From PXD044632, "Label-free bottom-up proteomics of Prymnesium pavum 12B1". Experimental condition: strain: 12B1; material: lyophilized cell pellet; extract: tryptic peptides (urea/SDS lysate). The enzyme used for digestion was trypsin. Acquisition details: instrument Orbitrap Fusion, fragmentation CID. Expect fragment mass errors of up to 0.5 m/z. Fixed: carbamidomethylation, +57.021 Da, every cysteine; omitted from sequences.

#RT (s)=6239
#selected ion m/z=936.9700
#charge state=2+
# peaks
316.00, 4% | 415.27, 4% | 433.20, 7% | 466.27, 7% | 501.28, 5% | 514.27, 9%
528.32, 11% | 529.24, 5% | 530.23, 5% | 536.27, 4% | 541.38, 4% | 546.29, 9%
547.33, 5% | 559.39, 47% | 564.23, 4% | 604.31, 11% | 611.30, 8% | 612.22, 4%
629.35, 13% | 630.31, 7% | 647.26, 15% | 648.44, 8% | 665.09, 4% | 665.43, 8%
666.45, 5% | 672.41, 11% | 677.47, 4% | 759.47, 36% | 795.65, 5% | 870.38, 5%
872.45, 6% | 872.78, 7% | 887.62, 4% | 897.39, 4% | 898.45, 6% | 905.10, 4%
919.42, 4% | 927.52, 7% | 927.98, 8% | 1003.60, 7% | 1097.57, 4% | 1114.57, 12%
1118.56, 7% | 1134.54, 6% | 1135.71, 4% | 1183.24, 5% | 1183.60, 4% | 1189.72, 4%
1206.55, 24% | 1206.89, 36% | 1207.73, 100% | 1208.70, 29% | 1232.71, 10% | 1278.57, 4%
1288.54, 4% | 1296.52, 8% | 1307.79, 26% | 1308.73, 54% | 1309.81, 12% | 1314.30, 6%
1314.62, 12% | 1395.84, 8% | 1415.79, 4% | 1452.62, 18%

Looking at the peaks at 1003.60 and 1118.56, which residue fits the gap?
With a residue mass of 115.03, aspartate (D) matches the gap of 114.96.

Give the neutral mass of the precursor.
A neutral mass of 1871.925 Da follows from (m/z − 1.00728) × 2.

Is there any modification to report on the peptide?
No reportable modification.

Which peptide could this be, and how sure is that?
VTGYGYNDMISLPTLTK
Match confidence: 99%

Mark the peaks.
559.39 y5
759.47 y7
1452.62 y13
1114.57 b10
1314.62 b12
672.41 y6
1232.71 y11
927.98 p-H2O++
1296.52 b12-H2O
1395.84 y12
1003.60 y9
1118.56 y10
870.38 b8
1183.60 b11-H2O
887.62 y16++
541.38 y5-H2O
1097.57 b10-NH3

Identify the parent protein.
Uncharacterized protein (AB1Y20_016686, A0AB34IAK7), residues 24 to 40.